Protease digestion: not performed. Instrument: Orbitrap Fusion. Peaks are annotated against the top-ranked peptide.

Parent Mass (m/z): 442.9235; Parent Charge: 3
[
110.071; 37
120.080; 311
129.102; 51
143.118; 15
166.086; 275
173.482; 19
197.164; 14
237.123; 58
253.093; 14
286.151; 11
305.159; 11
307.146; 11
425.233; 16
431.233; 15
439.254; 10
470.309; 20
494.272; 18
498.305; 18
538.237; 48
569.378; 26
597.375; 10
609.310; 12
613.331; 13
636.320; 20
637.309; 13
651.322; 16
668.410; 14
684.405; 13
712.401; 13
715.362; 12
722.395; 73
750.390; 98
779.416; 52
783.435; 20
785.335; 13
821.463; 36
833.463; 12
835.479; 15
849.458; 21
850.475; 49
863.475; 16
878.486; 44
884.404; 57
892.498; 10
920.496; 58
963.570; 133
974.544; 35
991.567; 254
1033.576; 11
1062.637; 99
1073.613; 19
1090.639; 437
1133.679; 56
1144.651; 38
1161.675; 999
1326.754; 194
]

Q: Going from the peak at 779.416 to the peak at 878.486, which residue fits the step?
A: It works out to 99.070, which fits valine (V) (residue mass 99.068).

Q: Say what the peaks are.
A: 166.086: y1+ | 237.123: y2+ | 494.272: b4+ | 779.416: b6+ | 878.486: b7+ | 991.567: b8+ | 1090.639: b9+ | 1161.675: b10+ | 431.233: b7-NH3++ | 974.544: b8-NH3+ | 1073.613: b9-NH3+ | 1144.651: b10-NH3+ | 963.570: a8+ | 1062.637: a9+ | 1133.679: a10+ | 1326.754: precursor+ | 253.093: internal-HD | 286.151: internal-ER | 498.305: internal-ERVL | 538.237: internal-HDER | 110.071: immonium H | 120.080: immonium F

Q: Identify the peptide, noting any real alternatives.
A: KLHDERVLVAF (prob. 0.99)

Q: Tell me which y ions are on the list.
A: y1 and y2.

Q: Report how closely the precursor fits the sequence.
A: m/z calculated: 442.9225. Resulting error: +2.3 ppm.

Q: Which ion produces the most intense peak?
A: The peak at m/z 1161.675 is the ion b10+, which here means the first 10 residues (KLHDERVLVA), charge 1+.